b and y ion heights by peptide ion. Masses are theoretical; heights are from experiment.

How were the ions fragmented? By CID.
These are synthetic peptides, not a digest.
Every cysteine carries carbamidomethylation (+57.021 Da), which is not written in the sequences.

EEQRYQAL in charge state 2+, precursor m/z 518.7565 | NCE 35
203.1390;0.36 <y_2>
259.0925;0.03 <b_2>
331.1976;0.09 <y_3>
353.6614;0.04 <b_5++>
387.1510;0.04 <b_3>
389.7140;0.04 <y_6++>
417.6907;0.07 <b_6++>
453.2092;1.00 <b_7++>
454.2352;0.05 <y_7++>
494.2609;0.06 <y_4>
543.2521;0.03 <b_4>
650.3621;0.04 <y_5>
706.3155;0.06 <b_5>
778.4206;0.11 <y_6>
834.3741;0.20 <b_6>
905.4112;0.05 <b_7>

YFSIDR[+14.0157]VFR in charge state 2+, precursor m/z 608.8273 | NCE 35
175.1190;0.06 <y_1>
296.1899;1.00 <y_4++>
311.1390;0.12 <b_2>
322.1874;0.07 <y_2>
353.7034;0.02 <y_5++>
398.1711;0.09 <b_3>
410.2454;0.02 <y_6++>
421.2558;0.14 <y_3>
448.2372;0.01 <b_7++>
453.7614;0.10 <y_7++>
511.2551;0.03 <b_4>
527.2957;0.09 <y_8++>
591.3726;0.60 <y_4>
626.2820;0.07 <b_5>
706.3995;0.01 <y_5>
796.3988;0.06 <b_6>
819.4835;0.01 <y_6>
895.4672;0.08 <b_7>
906.5156;0.03 <y_7>
1042.5356;0.40 <b_8>

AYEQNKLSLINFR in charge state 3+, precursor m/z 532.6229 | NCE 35
175.1190;0.03 <y_1>
235.1077;0.16 <b_2>
275.1608;0.06 <y_4++>
322.1874;0.09 <y_2>
331.7029;0.11 <y_5++>
364.1503;0.11 <b_3>
367.6770;0.03 <b_6++>
375.2189;0.15 <y_6++>
424.2191;0.23 <b_7++>
431.7609;0.08 <y_7++>
436.2303;0.67 <y_3>
467.7351;0.23 <b_8++>
492.2089;0.15 <b_4>
495.8084;0.06 <y_8++>
524.2771;0.10 <b_9++>
549.3143;1.00 <y_4>
552.8298;0.10 <y_9++>
580.8192;0.20 <b_10++>
606.2518;0.02 <b_5>
616.8591;0.28 <y_10++>
637.8406;0.06 <b_11++>
662.3984;0.33 <y_5>
681.3804;0.38 <y_11++>
711.3748;0.03 <b_12++>
734.3468;0.10 <b_6>
749.4304;0.43 <y_6>
762.9121;0.03 <y_12++>
847.4308;0.13 <b_7>
862.5145;0.03 <y_7>
934.4629;0.08 <b_8>
1047.5470;0.06 <b_9>

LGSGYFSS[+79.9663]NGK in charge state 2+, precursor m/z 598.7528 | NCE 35
171.1128;0.02 <b_2>
204.1343;0.03 <y_2>
258.1448;0.13 <b_3>
286.6074;0.06 <y_5++>
315.1663;0.06 <b_4>
318.1772;0.11 <y_3>
360.1416;0.05 <y_6++>
441.6733;0.10 <y_7++>
470.1840;0.63 <y_8++>
478.2296;0.37 <b_5>
485.1756;0.34 <y_4>
513.7001;0.40 <y_9++>
542.2108;0.60 <y_10++>
572.2076;0.46 <y_5>
625.2980;0.27 <b_6>
712.3301;0.09 <b_7>
719.2760;1.00 <y_6>
879.3284;0.02 <b_8>
882.3394;0.23 <y_7>
939.3608;0.22 <y_8>
993.3713;0.01 <b_9>
1026.3928;0.20 <y_9>
1050.3928;0.05 <b_10>
1083.4143;0.21 <y_10>

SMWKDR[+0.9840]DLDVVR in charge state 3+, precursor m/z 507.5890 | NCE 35
219.0798;0.08 <b_2>
274.1874;0.02 <y_2>
301.1870;0.01 <y_5++>
373.2558;0.04 <y_3>
405.1591;0.01 <b_3>
460.7002;0.02 <b_7++>
488.2827;0.11 <y_4>
494.7565;0.02 <y_8++>
558.8040;0.04 <y_9++>
574.7557;0.03 <b_9++>
601.3668;0.02 <y_5>
651.8437;1.00 <y_10++>
716.3937;0.02 <y_6>
717.3639;0.01 <y_11++>
920.3931;0.01 <b_7>

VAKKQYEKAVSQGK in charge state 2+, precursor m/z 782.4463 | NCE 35
299.2078;0.05 <b_3>
419.2249;0.38 <y_4>
427.3027;0.06 <b_4>
518.2933;0.23 <y_5>
523.8033;0.07 <b_9++>
555.3613;0.19 <b_5>
569.2986;0.06 <y_10++>
573.3375;0.01 <b_10++>
589.3304;0.27 <y_6>
616.8535;0.05 <b_11++>
633.3461;0.48 <y_11++>
680.8828;0.39 <b_12++>
697.3936;0.95 <y_12++>
709.3936;0.34 <b_13++>
717.4254;0.41 <y_7>
718.4246;1.00 <b_6>
732.9121;0.49 <y_13++>
846.4680;0.31 <y_8>
847.4672;0.41 <b_7>
975.5622;0.20 <b_8>
1009.5313;0.66 <y_9>
1046.5994;0.18 <b_9>
1137.5898;0.57 <y_10>
1145.6677;0.72 <b_10>
1232.6997;0.12 <b_11>
1265.6848;0.49 <y_11>

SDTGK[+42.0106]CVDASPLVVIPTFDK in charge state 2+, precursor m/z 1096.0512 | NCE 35
409.2082;0.04 <y_3>
510.2558;0.04 <y_4>
531.2409;0.05 <b_5>
532.2217;0.02 <b_10++>
607.3086;1.00 <y_5>
608.3528;0.31 <y_11++>
691.2715;0.02 <b_6>
720.3926;0.49 <y_6>
790.3400;0.10 <b_7>
819.4611;0.34 <y_7>
841.4269;0.02 <b_16++>
905.3669;0.08 <b_8>
915.9871;0.03 <y_16++>
918.5295;0.09 <y_8>
944.4979;0.03 <y_17++>
965.4850;0.03 <b_18++>
976.4041;0.11 <b_9>
995.0217;0.08 <y_18++>
1022.9984;0.04 <b_19++>
1052.5352;0.03 <y_19++>
1063.4360;0.21 <b_10>
1128.6664;0.47 <y_10>
1215.6984;0.30 <y_11>
1273.5729;0.06 <b_12>
1286.7355;0.15 <y_12>
1372.6414;0.18 <b_13>
1401.7625;0.29 <y_13>
1471.7097;0.26 <b_14>
1500.8308;0.07 <y_14>
1584.7938;0.58 <b_15>
1660.8615;0.12 <y_15>
1929.9626;0.01 <b_18>

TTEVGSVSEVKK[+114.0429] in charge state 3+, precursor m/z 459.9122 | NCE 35
203.1026;0.25 <b_2>
261.1557;0.09 <y_1>
309.1845;0.02 <y_4++>
332.1452;0.08 <b_3>
352.7005;0.34 <y_5++>
389.2507;0.16 <y_2>
402.2347;0.10 <y_6++>
431.2137;0.18 <b_4>
445.7507;0.06 <y_7++>
474.2614;0.34 <y_8++>
488.3191;0.28 <y_3>
523.7957;0.46 <y_9++>
559.2904;0.05 <b_11++>
575.2672;0.29 <b_6>
588.3170;1.00 <y_10++>
617.3617;0.22 <y_4>
638.8408;0.13 <y_11++>
674.3356;0.05 <b_7>
704.3937;0.31 <y_5>
761.3676;0.01 <b_8>
803.4622;0.03 <y_6>
890.4942;0.02 <y_7>
947.5156;0.03 <y_8>

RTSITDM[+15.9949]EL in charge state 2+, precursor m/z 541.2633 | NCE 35
258.1561;0.04 <b_2>
261.1445;0.08 <y_2>
345.1881;0.06 <b_3>
408.1799;0.14 <y_3>
411.1947;0.10 <b_7++>
458.2722;0.60 <b_4>
475.7160;1.00 <b_8++>
523.2068;0.61 <y_4>
559.3198;0.36 <b_5>
624.2545;0.37 <y_5>
674.3468;0.22 <b_6>
737.3386;0.05 <y_6>
821.3822;0.39 <b_7>
824.3706;0.04 <y_7>
950.4247;0.46 <b_8>

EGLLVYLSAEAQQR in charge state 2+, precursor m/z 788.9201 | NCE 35
300.1554;0.05 <b_3>
303.1775;0.08 <y_2>
395.1961;0.09 <y_7++>
413.2395;0.10 <b_4>
431.2361;0.25 <y_3>
502.2732;0.52 <y_4>
512.3079;0.17 <b_5>
533.2698;0.02 <y_9++>
582.8040;0.02 <y_10++>
631.3158;0.54 <y_5>
639.3461;0.03 <y_11++>
675.3712;0.20 <b_6>
695.8881;0.03 <y_12++>
702.3529;0.45 <y_6>
724.3988;0.03 <y_13++>
789.3849;0.04 <y_7>
875.4873;0.13 <b_8>
902.4690;0.40 <y_8>
946.5244;0.18 <b_9>
1065.5323;1.00 <y_9>
1075.5670;0.21 <b_10>
1146.6041;0.22 <b_11>
1164.6007;0.22 <y_10>
1274.6627;0.10 <b_12>
1277.6848;0.05 <y_11>
1402.7213;0.08 <b_13>

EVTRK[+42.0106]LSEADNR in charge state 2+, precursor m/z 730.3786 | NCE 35
289.1619;0.64 <y_2>
404.1888;0.02 <y_3>
475.2259;0.14 <y_4>
486.2671;0.03 <b_4>
487.7487;0.01 <y_8++>
565.7993;0.01 <y_9++>
586.3013;0.01 <b_10++>
604.2686;0.03 <y_5>
616.3231;0.02 <y_10++>
656.3726;0.03 <b_5>
665.8573;0.22 <y_11++>
691.3005;0.12 <y_6>
769.4567;0.06 <b_6>
804.3846;0.08 <y_7>
856.4887;0.03 <b_7>
974.4902;0.08 <y_8>
985.5313;0.20 <b_8>
1056.5684;0.04 <b_9>
1171.5953;1.00 <b_10>
1285.6383;0.04 <b_11>

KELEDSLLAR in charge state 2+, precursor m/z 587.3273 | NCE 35
175.1190;0.02 <y_1>
246.1561;0.07 <y_2>
258.1448;0.09 <b_2>
351.6689;0.02 <b_6++>
359.2401;0.09 <y_3>
371.2289;0.11 <b_3>
472.3242;0.20 <y_4>
500.2715;0.07 <b_4>
523.2798;0.07 <y_9++>
559.3562;1.00 <y_5>
615.2985;0.18 <b_5>
674.3832;0.32 <y_6>
702.3304;0.07 <b_6>
803.4258;0.36 <y_7>
815.4146;0.05 <b_7>
916.5098;0.77 <y_8>
928.4986;0.07 <b_8>
999.5357;0.09 <b_9>
1045.5524;0.66 <y_9>